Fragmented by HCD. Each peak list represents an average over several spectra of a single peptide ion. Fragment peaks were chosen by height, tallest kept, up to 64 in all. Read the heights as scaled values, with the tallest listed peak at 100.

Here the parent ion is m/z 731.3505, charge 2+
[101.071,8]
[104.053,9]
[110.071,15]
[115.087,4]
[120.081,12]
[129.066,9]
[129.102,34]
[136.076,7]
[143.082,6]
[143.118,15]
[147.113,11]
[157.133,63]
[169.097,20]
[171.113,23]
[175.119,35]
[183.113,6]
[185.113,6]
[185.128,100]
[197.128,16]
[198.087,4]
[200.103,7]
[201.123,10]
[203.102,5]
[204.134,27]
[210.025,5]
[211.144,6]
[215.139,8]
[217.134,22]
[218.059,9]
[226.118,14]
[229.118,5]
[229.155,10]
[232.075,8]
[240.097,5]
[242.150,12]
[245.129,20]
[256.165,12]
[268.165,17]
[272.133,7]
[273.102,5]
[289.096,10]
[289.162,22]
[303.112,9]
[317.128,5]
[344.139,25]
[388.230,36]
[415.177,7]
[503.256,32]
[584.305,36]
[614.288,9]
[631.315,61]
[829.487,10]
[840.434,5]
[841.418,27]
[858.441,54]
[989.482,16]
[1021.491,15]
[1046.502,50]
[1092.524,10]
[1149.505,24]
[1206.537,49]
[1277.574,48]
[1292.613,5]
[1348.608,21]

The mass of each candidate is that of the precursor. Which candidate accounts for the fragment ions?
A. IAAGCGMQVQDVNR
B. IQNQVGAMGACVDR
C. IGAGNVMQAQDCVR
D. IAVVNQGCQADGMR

(A)
Totals of matched b and y ions: 14 for A, 3 for B, 4 for C and 4 for D.

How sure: very strong
Ion assignments: 101.071 = Q immonium; 104.053 = M immonium; 115.087 = int. AA-CO; 129.066 = int. AG; 143.082 = int. AA; 157.133 = a2; 175.119 = y1; 185.128 = b2; 200.103 = int. AAG; 218.059 = int. GCG; 232.075 = int. AGC; 256.165 = b3; 272.133 = y2-NH3; 289.096 = int. AGCG; 289.162 = y2; 303.112 = int. AAGC; 317.128 = int. GMQ; 388.230 = y3; 503.256 = y4; 614.288 = y5-NH3; 631.315 = y5; 840.434 = y7-H2O; 841.418 = y7-NH3; 858.441 = y7; 989.482 = y8; 1046.502 = y9; 1149.505 = y10; 1206.537 = y11; 1277.574 = y12; 1348.608 = y13